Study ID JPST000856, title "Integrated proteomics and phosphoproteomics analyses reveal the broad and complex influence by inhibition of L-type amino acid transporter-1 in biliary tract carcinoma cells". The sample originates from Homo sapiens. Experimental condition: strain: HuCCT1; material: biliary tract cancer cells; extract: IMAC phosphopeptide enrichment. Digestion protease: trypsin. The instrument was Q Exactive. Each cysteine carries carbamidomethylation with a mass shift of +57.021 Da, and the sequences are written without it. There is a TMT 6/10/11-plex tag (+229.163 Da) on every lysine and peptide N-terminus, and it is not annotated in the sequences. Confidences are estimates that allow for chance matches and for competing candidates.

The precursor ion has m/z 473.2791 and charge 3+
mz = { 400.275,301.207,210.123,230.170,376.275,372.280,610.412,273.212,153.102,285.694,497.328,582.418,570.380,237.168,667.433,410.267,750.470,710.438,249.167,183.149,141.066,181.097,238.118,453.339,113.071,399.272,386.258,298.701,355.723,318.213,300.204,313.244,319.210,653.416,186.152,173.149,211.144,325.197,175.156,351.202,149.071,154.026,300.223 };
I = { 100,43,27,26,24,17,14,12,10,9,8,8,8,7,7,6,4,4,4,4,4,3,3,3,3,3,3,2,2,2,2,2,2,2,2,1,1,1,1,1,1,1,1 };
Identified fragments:
| m/z | ion |
|---|---|
| 376.275 | y1 |
| 237.168 | y2^2 |
| 570.380 | y3 |
| 285.694 | y3^2 |
| 301.207 | b1 |
| 400.275 | b2 |
| 497.328 | b3 |
| 610.412 | b4 |
| 667.433 | b5 |
| 653.416 | y4-H3PO4 |
| 710.438 | y5-H3PO4 |
| 355.723 | y5-H3PO4^2 |
| 750.470 | b6-H3PO4 |
| 273.212 | a1 |
| 372.280 | a2 |
| 582.418 | a4 |
| 183.149 | internal-PI-CO |
| 211.144 | internal-PI |
| 230.170 | tag ion |
Suggested sequence: AVPIGT[Phospho]PPK (high)
Formula: C57[13C]8H111N12[15N]2O18P | Calculated monoisotopic mass: 1416.8147 Da | Precursor error: +0.5 ppm | Share of listed intensity explained: 77% | Backbone bonds with an ion: 8 of 8 | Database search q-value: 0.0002 | Order not fixed by the main ion series: none